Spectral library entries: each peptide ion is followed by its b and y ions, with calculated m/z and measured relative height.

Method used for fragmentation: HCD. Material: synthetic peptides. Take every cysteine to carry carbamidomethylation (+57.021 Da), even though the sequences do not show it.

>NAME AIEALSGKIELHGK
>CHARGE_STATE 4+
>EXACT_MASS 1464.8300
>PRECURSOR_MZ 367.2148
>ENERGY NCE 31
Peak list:
147.113 ... 17 y1
185.128 ... 31 b2
204.134 ... 41 y2
314.171 ... 5 b3
323.522 ... 2 y9^3
341.193 ... 38 y3
361.217 ... 6 y10^3
385.208 ... 2 b4
412.753 ... 13 y7^2
441.264 ... 27 y8^2
442.266 ... 2 b9^2
454.277 ... 17 y4
484.780 ... 100 y9^2
541.322 ... 21 y10^2
576.840 ... 10 y11^2
583.320 ... 44 y5
585.324 ... 5 b6
696.404 ... 55 y6
824.499 ... 3 y7
881.520 ... 9 y8
968.552 ... 14 y9
//

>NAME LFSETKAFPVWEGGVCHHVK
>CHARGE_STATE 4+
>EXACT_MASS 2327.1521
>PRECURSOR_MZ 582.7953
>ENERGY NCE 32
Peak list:
147.113 ... 27 y1
246.181 ... 15 y2
261.160 ... 48 b2
340.668 ... 9 y5^2
348.192 ... 6 b3
383.240 ... 19 y3
390.203 ... 4 y6^2
418.713 ... 7 y7^2
447.224 ... 42 y8^2
468.900 ... 17 y12^3
511.745 ... 27 y9^2
520.299 ... 16 y4
578.282 ... 2 b5
604.785 ... 70 y10^2
617.982 ... 6 y16^3
654.319 ... 14 y11^2
680.330 ... 37 y5
690.007 ... 37 y18^3
702.846 ... 60 y12^2
718.366 ... 6 b12^2
739.030 ... 24 y19^3
776.380 ... 17 y13^2
777.414 ... 19 b7
779.398 ... 9 y6
811.898 ... 15 y14^2
836.420 ... 17 y7
875.946 ... 10 y15^2
893.441 ... 100 y8
924.483 ... 16 b8
926.470 ... 13 y16^2
1022.484 ... 55 y9
1120.604 ... 3 b10
1208.563 ... 28 y10
1307.631 ... 6 y11
1404.684 ... 4 y12
//

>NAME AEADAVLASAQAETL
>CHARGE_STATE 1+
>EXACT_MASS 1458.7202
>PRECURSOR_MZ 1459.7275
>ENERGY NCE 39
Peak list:
201.087 ... 70 b2
233.150 ... 16 y2
272.124 ... 69 b3
387.151 ... 100 b4
458.188 ... 81 b5
557.257 ... 44 b6
670.341 ... 18 b7
//

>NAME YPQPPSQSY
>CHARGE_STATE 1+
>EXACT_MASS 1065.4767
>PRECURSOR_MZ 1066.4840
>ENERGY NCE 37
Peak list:
182.081 ... 7 y1
261.123 ... 7 b2
269.113 ... 4 y2
389.182 ... 7 b3
397.172 ... 4 y3
484.204 ... 3 y4
486.235 ... 3 b4
581.257 ... 25 y5
678.309 ... 100 y6
//

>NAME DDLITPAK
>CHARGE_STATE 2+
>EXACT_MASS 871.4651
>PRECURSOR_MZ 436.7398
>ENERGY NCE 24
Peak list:
147.113 ... 73 y1
231.061 ... 37 b2
315.203 ... 62 y3
321.713 ... 16 y6^2
344.145 ... 53 b3
416.250 ... 95 y4
529.334 ... 100 y5
642.419 ... 60 y6
//

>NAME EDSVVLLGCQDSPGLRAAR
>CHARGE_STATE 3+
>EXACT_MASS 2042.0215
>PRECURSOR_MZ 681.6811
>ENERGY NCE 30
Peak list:
175.119 ... 4 y1
332.109 ... 10 b3
414.246 ... 27 y8^2
431.177 ... 10 b4
615.804 ... 12 y11^2
644.315 ... 100 y12^2
700.857 ... 67 y13^2
757.399 ... 77 y14^2
806.933 ... 66 y15^2
856.467 ... 11 y16^2
899.983 ... 18 y17^2
//

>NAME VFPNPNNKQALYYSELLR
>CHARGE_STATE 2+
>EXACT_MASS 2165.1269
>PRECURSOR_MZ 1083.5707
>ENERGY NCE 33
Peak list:
175.119 ... 10 y1
247.144 ... 9 b2
288.203 ... 2 y2
344.197 ... 1 b3
401.287 ... 6 y3
458.240 ... 1 b4
530.330 ... 3 y4
617.362 ... 10 y5
692.385 ... 1 y11^2
749.407 ... 5 y12^2
775.394 ... 3 b13^2
780.425 ... 18 y6
806.428 ... 3 y13^2
854.954 ... 90 y14^2
911.976 ... 12 y15^2
943.488 ... 34 y7
960.502 ... 100 y16^2
1034.036 ... 18 y17^2
1039.532 ... 1 b9
1056.572 ... 20 y8
1110.569 ... 1 b10
1127.609 ... 37 y9
1223.653 ... 1 b11
1255.668 ... 38 y10
1383.763 ... 14 y11
1497.806 ... 8 y12
1611.849 ... 4 y13
1708.902 ... 11 y14
1919.997 ... 1 y16
//

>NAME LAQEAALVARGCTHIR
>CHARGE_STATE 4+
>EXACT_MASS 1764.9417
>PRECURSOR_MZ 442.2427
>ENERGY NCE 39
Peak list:
175.119 ... 46 y1
185.128 ... 24 b2
213.135 ... 1 y3^2
288.203 ... 10 y2
313.187 ... 3 b3
357.194 ... 4 y9^3
372.185 ... 2 y6^2
394.889 ... 3 y10^3
425.262 ... 9 y3
442.230 ... 13 b4
450.235 ... 5 y7^2
485.754 ... 47 y8^2
513.267 ... 5 b5
526.310 ... 8 y4
535.288 ... 100 y9^2
591.830 ... 61 y10^2
627.348 ... 58 y11^2
662.867 ... 57 y12^2
686.340 ... 3 y5
697.388 ... 4 b7
727.388 ... 42 y13^2
743.362 ... 22 y6
791.418 ... 1 y14^2
//

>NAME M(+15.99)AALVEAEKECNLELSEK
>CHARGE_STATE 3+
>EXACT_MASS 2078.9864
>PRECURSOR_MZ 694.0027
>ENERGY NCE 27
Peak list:
147.113 ... 6 y1
219.080 ... 67 b2
276.155 ... 4 y2
290.117 ... 49 b3
363.187 ... 12 y3
403.201 ... 20 b4
476.271 ... 11 y4
502.269 ... 7 b5
605.314 ... 7 y5
625.308 ... 11 y10^2
631.312 ... 3 b6
689.830 ... 8 y11^2
718.398 ... 4 y6
725.348 ... 28 y12^2
789.869 ... 66 y13^2
802.868 ... 1 b14^2
831.392 ... 3 b8
832.441 ... 4 y7
839.404 ... 94 y14^2
895.946 ... 95 y15^2
931.464 ... 100 y16^2
966.983 ... 23 y17^2
992.472 ... 9 y8
1121.514 ... 12 y9
1249.609 ... 5 y10
1378.652 ... 3 y11
1449.689 ... 2 y12
//